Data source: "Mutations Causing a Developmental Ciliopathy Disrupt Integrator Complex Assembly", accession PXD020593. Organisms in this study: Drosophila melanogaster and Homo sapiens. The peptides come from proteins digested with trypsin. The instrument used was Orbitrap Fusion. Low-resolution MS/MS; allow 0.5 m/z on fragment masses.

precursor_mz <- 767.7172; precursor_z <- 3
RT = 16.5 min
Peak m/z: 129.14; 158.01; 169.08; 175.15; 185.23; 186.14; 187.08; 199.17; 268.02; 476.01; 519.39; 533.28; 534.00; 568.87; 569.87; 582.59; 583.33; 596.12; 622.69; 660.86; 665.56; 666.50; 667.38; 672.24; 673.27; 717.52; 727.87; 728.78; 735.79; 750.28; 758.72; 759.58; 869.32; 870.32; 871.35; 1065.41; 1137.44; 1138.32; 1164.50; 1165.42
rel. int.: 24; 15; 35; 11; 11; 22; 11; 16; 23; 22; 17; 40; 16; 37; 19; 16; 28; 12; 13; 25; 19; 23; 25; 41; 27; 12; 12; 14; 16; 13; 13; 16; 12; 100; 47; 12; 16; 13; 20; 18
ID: NASQYHLHNVPAVPTPNADGAK
Assignment confidence: 90%
Other possibilities: -
PTMs: none
Elemental formula: C100H153N31O32
Calculated mass: 2300.1298 Da
Precursor error: -0.0 ppm
Share of listed intensity explained: 48%
Backbone bonds with an ion: 6 of 21
Protein: Zinc finger protein swm (swm, Q9VIV2)
Labelled peaks: y9 (870.32), y9 isotope (871.35), y7 (672.24), b9++ (533.28), y12++ (568.87), b2 (186.14), b10 (1164.50), b10 isotope (1165.42), y12 (1137.44), y15-NH3++ or y15-H2O++ (735.79), a2 (158.01), b11-NH3++ or b11-H2O++ (622.69), y12 isotope (1138.32), y17++ (869.32), b9 (1065.41)